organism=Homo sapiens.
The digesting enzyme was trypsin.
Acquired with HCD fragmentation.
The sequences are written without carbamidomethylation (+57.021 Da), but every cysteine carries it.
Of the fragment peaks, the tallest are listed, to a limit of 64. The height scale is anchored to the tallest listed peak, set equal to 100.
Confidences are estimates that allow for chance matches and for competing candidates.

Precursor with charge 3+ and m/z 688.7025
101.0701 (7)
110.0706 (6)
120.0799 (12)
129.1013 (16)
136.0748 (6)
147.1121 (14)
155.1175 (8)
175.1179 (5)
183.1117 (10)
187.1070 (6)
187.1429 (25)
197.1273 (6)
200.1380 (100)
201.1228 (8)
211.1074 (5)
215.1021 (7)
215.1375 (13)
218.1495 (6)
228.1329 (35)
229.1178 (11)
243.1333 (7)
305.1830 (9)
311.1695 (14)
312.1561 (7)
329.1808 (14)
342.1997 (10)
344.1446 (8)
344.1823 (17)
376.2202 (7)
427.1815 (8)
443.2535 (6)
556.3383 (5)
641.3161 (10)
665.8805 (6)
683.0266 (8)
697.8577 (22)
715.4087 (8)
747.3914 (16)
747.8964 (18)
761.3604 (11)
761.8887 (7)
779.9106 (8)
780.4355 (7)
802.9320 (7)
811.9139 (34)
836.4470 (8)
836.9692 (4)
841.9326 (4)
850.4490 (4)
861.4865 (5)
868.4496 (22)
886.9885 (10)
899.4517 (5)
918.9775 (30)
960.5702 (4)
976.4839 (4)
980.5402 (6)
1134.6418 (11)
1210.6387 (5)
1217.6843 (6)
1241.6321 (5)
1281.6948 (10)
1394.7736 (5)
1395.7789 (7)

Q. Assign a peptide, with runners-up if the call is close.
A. NLTIEVLM[+15.9949]SSVKEEVASAK (secure, 99%)

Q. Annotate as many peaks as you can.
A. 129.1013 = y1-H2O, 147.1121 = y1, 187.1070 = internal SV, 187.1429 = internal LT-CO, 197.1273 = internal LT-H2O, 200.1380 = a2, 201.1228 = y2-NH3, 211.1074 = b2-NH3, 215.1375 = internal LT, 218.1495 = y2, 228.1329 = b2, 229.1178 = internal EV, 243.1333 = internal IE, 305.1830 = y3, 311.1695 = b3-H2O, 312.1561 = b3-NH3, 329.1808 = b3, 342.1997 = internal IEV, 344.1823 = internal TIE, 376.2202 = y4, 641.3161 = y12++, 683.0266 = parent-NH3+++, 697.8577 = y13++, 747.3914 = y14++, 747.8964 = y14++ isotope, 779.9106 = y15-CH4SO++, 811.9139 = y15++, 868.4496 = y16++, 918.9775 = y17++

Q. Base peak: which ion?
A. The ion at m/z 200.1380 is a2, corresponding to the first 2 residues (NL), charge 1+, minus CO.